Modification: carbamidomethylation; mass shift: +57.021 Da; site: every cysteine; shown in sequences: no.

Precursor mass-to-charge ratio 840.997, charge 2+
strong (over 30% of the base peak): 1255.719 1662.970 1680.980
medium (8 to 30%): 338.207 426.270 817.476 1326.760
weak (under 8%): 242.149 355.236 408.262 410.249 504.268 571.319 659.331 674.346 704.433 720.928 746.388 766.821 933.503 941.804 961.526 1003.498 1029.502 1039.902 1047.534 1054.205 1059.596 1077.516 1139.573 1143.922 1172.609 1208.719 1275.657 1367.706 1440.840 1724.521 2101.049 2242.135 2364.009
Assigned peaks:
m/z 504.268: y(4)
m/z 746.388: y(6)
m/z 1059.596: y(8)
m/z 1255.719: y(10)
m/z 1326.760: y(11)
m/z 242.149: b(2)
m/z 355.236: b(3)
m/z 426.270: b(4)
m/z 571.319: y(9)-NH3^2
m/z 338.207: b(3)-NH3
m/z 408.262: b(4)-H2O
m/z 704.433: b(7)-NH3
m/z 1680.980: precursor
Proposed peptide: QLLAPVVK[hydroxyisobutyryl]EIIEDK
Probability: 40%
Other possibilities: other 60%
Precursor neutral mass: 1679.979 Da

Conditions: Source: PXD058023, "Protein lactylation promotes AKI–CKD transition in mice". The sample was prepared from Mus musculus. Experimental condition: material: kidney. The proteins underwent trypsin digestion. Run on timsTOF Pro. Peaks come from MaxQuant's processed lists, in which most multiply charged fragments are given as 1+.